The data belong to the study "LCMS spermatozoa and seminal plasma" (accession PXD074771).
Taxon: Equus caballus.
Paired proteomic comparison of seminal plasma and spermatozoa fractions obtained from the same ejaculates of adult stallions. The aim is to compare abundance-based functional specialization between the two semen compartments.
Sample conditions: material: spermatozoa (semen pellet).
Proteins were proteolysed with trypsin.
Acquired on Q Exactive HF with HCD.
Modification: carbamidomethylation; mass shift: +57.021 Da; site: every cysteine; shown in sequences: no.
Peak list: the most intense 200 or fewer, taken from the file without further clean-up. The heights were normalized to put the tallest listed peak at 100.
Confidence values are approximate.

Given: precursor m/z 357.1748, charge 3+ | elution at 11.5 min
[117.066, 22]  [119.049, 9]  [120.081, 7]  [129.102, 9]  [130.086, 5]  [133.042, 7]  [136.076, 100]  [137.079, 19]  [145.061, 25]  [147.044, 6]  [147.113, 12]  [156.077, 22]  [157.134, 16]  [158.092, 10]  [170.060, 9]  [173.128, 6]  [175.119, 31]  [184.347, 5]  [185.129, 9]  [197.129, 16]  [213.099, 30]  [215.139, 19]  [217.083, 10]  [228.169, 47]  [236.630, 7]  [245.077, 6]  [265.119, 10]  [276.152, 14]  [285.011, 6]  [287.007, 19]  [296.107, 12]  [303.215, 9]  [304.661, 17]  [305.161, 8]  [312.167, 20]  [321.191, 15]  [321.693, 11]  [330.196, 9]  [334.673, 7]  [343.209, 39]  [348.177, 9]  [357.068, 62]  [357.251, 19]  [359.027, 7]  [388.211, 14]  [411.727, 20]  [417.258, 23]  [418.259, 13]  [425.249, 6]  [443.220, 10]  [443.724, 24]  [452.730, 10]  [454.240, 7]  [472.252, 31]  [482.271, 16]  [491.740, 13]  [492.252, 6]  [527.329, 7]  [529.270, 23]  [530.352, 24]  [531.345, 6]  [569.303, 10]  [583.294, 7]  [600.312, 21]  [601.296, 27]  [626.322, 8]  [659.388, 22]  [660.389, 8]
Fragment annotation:
136.076 Y immonium
175.119 y1
530.352 y4
417.258 y3
659.388 y5
411.727 y6(2+)
137.079 Y immonium isotope
321.191 y5-H2O(2+)
418.259 y3 isotope
491.740 y7(2+)
321.693 y5-H2O(2+) isotope
158.092 y1-NH3
330.196 y5(2+)
303.215 y2
660.389 y5 isotope
133.042 C(cam) immonium
Potential peptides:
1) SCYEINKR, very high
Modified residues: only the fixed ones | Chemical formula: C44H72N14O15S | Explained intensity: 30% | Backbone bonds with an ion: 7 of 7 | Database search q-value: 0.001 | Protein: ADAM metallopeptidase domain 21 (LOC111770448, A0A3Q2HFC8) | Protein positions: 534-541 | Protein's organism: Equus caballus | Measured neutral mass: 1068.503 Da